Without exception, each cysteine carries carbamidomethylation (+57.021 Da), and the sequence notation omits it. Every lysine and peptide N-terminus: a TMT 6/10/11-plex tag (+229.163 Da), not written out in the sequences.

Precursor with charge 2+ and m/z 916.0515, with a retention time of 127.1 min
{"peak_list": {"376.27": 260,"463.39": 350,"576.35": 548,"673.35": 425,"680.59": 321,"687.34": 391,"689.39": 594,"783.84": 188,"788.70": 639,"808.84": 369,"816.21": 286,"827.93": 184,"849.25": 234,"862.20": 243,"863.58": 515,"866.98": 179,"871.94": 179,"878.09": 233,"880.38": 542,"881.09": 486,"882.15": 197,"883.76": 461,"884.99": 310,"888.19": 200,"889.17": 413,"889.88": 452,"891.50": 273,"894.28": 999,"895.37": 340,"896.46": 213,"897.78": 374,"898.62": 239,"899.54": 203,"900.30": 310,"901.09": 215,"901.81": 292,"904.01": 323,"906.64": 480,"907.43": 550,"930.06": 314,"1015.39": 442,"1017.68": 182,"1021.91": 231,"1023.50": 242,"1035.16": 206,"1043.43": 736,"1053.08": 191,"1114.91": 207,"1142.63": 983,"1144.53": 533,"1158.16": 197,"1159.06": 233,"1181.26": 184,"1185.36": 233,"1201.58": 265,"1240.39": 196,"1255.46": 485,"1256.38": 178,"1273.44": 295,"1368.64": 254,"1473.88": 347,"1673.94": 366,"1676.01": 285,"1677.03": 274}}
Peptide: QSLEENIVILSK
ID confidence: 99%
Not ruled out: -
Modifications: only the fixed ones; Precursor error: +0.9 ppm; Explained intensity: 33%; Bond coverage: 9 of 11; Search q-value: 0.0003; Protein: Hyaluronan mediated motility receptor (HMMR, O75330); Taxon: Homo sapiens; Precursor neutral mass: 1830.088 Da
Matched peaks:
b8 1142.63
b7 1043.43
y5 788.70
y4 689.39
precursor-18(2+) 907.43
y3 576.35
y8 1144.53
y7 1015.39
b4 687.34
y2 463.39
y11 1473.88
y6 901.81
b5 816.21
y1 376.27
b10 1368.64

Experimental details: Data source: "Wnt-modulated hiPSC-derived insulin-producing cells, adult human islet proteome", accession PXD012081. The sample analysed here came from Homo sapiens. Recorded for this sample: run type: fraction series; material: hiPSC-derived pancreatic endocrine cells and adult pancreatic islets (mixed in TMT pool); extract: basic pH reversed-phase peptide fraction. Protease for the digest: trypsin. Fragment spectra were generated by CID and measured on Orbitrap Fusion. Fragments were measured at unit resolution, so match them within 0.5 m/z.